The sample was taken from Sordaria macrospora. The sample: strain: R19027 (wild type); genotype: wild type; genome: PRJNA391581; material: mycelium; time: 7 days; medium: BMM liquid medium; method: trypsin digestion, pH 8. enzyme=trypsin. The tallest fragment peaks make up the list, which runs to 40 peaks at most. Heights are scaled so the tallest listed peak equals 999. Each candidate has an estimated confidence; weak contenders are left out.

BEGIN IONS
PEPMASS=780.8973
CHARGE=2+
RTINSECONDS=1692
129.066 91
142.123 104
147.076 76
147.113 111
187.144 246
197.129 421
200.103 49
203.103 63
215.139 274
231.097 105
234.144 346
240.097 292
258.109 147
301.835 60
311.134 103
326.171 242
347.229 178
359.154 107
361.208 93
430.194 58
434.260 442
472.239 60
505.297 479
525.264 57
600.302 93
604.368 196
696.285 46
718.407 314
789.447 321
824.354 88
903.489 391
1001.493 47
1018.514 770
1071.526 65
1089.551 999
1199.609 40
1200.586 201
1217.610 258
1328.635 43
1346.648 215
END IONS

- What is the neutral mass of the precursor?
  It comes to 1559.780 Da, via (m/z − 1.00728) × 2.

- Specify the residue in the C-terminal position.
  Lysine, written K.

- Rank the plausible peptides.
  LTEQADNANVASLSK [99%]

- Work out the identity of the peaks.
  y11 (1089.551); y10 (1018.514); y5 (505.297); y4 (434.260); b2-18 (197.129); y9 (903.489); y2 (234.144); y8 (789.447); y7 (718.407); int EQ-18 (240.097); b2 (215.139); y12 (1217.610); a2 (187.144); b3-18 (326.171); y13 (1346.648); y12-17 (1200.586); y6 (604.368); y3 (347.229); int EQ (258.109); y1 (147.113); int TEQ (359.154); int TE (231.097); y12-18^2 (600.302); int TE-28 (203.103); b4 (472.239); int TEQA (430.194); b5-18 (525.264); int QA (200.103); y10-17 (1001.493); y13-18 (1328.635); y12-18 (1199.609)